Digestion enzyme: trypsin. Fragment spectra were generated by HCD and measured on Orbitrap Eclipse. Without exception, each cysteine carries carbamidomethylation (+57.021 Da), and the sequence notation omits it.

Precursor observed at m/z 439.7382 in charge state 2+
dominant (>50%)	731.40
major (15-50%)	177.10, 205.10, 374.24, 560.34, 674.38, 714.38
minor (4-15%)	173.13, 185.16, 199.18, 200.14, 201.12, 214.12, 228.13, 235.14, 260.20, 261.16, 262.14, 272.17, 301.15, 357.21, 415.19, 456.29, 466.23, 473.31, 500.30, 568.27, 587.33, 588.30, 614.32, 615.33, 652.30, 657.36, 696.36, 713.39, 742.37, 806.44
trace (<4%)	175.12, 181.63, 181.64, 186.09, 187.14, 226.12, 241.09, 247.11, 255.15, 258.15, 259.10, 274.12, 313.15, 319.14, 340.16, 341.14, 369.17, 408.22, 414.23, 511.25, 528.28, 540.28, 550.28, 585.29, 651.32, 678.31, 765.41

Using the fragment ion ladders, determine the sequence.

The precursor ion (m/z 439.7382, charge 2+) has a neutral mass of 877.462 Da.

The y ions, taken from the C-terminus, build up from water plus a proton (19.018):
y2 260.20: +241.18 = a gap that may be K + L/I (this step gives no order)
y3 374.24: +114.04 = N
y4 473.31: +99.07 = V
y5 560.34: +87.03 = S
y6 674.38: +114.04 = N
y7 731.40: +57.02 = G
Gap from the last y ion to MH+: 147.07 = F

From a start of one proton (1.007), the b ions read from the N-terminal end:
b2 205.10: +204.09 = a gap that may be F + G (this step gives no order)
b3 319.14: +114.04 = N

Partial sequence: FGNSVN<gap 241.18>.

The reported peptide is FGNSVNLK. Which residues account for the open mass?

- LK: calculated 241.179, observed 241.18
The peptide's calculated mass is 877.466 Da.

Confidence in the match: 0.99
Ion assignments: 177.10: a2 | 200.14: internal-NL-28 | 205.10: b2 | 214.12: internal-VN | 228.13: internal-NL | 241.09: internal-GNS-18 | 259.10: internal-GNS | 260.20: y2 | 301.15: internal-NSV | 319.14: b3 | 357.21: y3-17 | 374.24: y3 | 415.19: internal-NSVN | 473.31: y4 | 560.34: y5 | 657.36: y6-17 | 674.38: y6 | 713.39: y7-18 | 714.38: y7-17 | 731.40: y7